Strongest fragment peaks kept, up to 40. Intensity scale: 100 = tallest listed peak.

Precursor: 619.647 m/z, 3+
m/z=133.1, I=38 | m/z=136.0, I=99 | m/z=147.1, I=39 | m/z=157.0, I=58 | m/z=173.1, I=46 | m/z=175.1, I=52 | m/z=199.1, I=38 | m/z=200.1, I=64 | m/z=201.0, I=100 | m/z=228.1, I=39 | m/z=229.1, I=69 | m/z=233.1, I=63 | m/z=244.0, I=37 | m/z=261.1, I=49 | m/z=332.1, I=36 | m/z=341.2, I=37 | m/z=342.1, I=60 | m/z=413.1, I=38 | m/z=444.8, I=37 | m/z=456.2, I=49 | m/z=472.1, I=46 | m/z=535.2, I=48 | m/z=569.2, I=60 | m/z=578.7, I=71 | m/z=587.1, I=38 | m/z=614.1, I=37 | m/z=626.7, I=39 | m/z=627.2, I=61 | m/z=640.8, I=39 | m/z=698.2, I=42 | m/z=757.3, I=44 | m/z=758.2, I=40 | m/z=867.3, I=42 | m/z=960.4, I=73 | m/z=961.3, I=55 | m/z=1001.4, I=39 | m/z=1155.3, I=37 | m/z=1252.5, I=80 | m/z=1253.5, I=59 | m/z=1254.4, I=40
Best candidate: IFALC(cam)PGPTESDFFKK
Confidence: near certain
Share of listed intensity explained: 28% | Bonds covered: 8 of 15 | From protein: Short-chain dehydrogenase/reductase SDR (Tery_1795, Q114M0) | Position in protein: 176-191 | Protein's organism: Trichodesmium erythraeum | Precursor neutral mass: 1855.919 Da | Order taken from the database: I1-F2, L4-C5, G7-P8, T9-S11, F13-K15
Labelled peaks: 1252.5 = y11; 233.1 = a2; 627.2 = y11++; 569.2 = y4; 1253.5 = y11 iso1; 261.1 = b2; 147.1 = y1; 1001.4 = y8; 587.1 = b11++; 1155.3 = y10; 332.1 = b3

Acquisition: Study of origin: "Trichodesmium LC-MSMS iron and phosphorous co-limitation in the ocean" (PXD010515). Derived from Trichodesmium erythraeum IMS101. Sample conditions: strain: IMS101. The peptides result from digestion with trypsin. The spectra were recorded on Orbitrap Fusion. The fragment scans are low resolution (about ±0.5 m/z).